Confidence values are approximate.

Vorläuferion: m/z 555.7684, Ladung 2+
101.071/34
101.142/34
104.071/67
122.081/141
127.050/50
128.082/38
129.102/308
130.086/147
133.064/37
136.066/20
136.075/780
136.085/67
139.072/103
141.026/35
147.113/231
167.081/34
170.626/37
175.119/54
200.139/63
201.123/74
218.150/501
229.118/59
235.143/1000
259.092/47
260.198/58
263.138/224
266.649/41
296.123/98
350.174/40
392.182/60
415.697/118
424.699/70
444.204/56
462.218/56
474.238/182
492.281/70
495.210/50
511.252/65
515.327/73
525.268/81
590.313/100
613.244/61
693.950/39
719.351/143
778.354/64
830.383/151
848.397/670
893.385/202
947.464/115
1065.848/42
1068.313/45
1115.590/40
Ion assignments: y1 +K at 147.113, y2 +A at 218.150, y4 +ED at 462.218, y5 +K at 590.313, y6 +E at 719.351, y7 +E at 848.397, y7(2+) at 424.699, y8 +V at 947.464, y8(2+) at 474.238, b2 +YV at 263.138, b3 +E at 392.182, b6 +EKE at 778.354, b7 +D at 893.385, y1-H2O at 129.102, y1-NH3 at 130.086, y2-H2O at 200.139, y2-NH3 at 201.123, y4-H2O at 444.204, y7-H2O at 830.383, y7-H2O(2+) at 415.697, a2 at 235.143, internal-VE at 229.118, internal-EE at 259.092, imm(Y) at 136.075
Plausible peptides:
- YVEEKEDAK	0.99
Formula: C48H75N11O19
Theoretical neutral mass: 1109.5241 Da
Cleavages seen: 8 of 8
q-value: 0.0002
Residues whose order the peaks leave open: none

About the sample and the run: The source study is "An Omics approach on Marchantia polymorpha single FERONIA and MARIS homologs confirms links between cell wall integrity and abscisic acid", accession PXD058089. Source species: Marchantia polymorpha. The sample: run type: fraction series; material: thallus with rhizoids; pooled conditions: Tak-1, Tak-2, Mpfer-1, Mpmri-1; extract: strong cation exchange fractionation; fraction: SCX fraction 6. The protease used was trypsin. Data were collected with HCD fragmentation on Q Exactive Plus.